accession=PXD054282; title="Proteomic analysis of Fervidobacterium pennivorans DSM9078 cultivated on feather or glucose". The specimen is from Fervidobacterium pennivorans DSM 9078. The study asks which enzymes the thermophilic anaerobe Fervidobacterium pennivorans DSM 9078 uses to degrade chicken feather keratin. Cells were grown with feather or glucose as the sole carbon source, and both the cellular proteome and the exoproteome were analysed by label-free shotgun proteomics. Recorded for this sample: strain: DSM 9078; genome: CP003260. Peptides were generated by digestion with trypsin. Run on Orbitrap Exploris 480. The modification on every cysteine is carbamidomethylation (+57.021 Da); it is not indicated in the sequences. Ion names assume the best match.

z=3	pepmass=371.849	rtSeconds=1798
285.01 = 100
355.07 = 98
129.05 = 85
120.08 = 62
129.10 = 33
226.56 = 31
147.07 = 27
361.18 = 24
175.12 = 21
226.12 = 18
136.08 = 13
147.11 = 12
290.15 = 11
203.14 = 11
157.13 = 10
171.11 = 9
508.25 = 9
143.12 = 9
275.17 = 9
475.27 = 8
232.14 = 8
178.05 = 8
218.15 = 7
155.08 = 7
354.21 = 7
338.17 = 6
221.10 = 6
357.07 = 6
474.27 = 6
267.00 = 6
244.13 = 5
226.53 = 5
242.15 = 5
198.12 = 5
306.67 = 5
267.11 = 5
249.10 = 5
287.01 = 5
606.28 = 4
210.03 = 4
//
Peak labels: 120.08 F immonium, 175.12 y1, 198.12 b2-H2O, 290.15 y2, 361.18 y3, 508.25 y4, 606.28 b5
Leading candidate: SKQFDFADR
Certainty: 0.98
Could also be: none
Mods: none; Molecular formula: C49H72N14O16; Share of listed intensity explained: 19%; Bonds covered: 4 of 8; Source protein: Cysteine--tRNA ligase (cysS, H9UAR3); Measured neutral mass: 1112.525 Da